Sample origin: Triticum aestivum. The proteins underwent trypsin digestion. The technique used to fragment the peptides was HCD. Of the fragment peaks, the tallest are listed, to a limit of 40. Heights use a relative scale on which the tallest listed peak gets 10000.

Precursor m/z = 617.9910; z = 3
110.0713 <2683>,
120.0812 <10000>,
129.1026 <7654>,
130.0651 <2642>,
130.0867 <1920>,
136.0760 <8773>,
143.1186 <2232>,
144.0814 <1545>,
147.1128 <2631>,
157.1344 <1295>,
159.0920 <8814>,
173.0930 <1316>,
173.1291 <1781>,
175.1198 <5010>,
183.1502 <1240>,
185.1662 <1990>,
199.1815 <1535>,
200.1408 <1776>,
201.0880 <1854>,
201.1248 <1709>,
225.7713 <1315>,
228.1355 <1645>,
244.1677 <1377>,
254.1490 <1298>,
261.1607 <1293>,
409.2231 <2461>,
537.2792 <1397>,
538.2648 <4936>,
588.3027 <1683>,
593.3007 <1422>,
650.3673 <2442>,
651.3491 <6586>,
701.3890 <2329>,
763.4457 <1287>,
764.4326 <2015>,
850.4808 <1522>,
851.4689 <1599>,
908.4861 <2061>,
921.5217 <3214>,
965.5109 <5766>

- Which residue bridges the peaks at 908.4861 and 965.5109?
  A gap of 57.0248 fits glycine (G), residue mass 57.0215.

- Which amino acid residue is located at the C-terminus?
  R = arginine.

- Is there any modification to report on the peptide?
  No modifications to list.

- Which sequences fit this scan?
  SKGDSLLWGGSLIEYAR
Conf.: almost certain, 99%

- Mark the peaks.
  136.08 = immonium Y, 159.09 = immonium W, 173.13 = internal-SL-CO, 175.12 = y(1), 201.12 = internal-SL, 409.22 = y(3), 538.26 = y(4), 588.30 = b(6), 651.35 = y(5), 701.39 = b(7), 764.43 = y(6), 851.47 = y(7), 908.49 = y(8), 965.51 = y(9)

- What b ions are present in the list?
  b6 and b7.